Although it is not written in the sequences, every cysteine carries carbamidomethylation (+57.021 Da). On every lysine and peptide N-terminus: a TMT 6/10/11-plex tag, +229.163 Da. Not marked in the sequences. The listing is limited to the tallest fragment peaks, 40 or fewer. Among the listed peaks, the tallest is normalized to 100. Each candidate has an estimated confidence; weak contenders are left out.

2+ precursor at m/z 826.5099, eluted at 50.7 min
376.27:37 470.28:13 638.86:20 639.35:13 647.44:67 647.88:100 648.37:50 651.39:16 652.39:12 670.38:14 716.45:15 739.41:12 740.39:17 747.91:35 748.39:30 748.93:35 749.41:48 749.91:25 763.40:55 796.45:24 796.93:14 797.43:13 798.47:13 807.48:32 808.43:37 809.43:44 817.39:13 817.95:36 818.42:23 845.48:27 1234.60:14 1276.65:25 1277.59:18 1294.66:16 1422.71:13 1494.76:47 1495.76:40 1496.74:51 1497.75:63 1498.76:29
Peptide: EKEQFRK 0.90
PTMs: only the fixed ones; Chemical formula: C66[13C]12H129N16[15N]3O19; Calculated mass: 1651.0026 Da; Bonds covered: 4 of 6; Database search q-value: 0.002; Observed mass: 1651.005 Da; Stretches of unproven order: Q4-R6
Assignments:
- y1, 376.27
- y6^2, 647.88
- b2, 716.45
- y4, 807.48
- prec-H2O^2, 817.95
- prec-NH3^2, 818.42
- b3, 845.48
- b6, 1276.65
- b6 iso1, 1277.59

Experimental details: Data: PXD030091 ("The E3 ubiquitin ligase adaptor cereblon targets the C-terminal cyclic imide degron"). The study covers Homo sapiens and Bos taurus. Experimental condition: strain: HEK293T; material: cells. Digestion enzyme: trypsin. Peptides were fragmented with CID and the spectra were recorded on Orbitrap Fusion Lumos. Fragment tolerance: 0.5 m/z.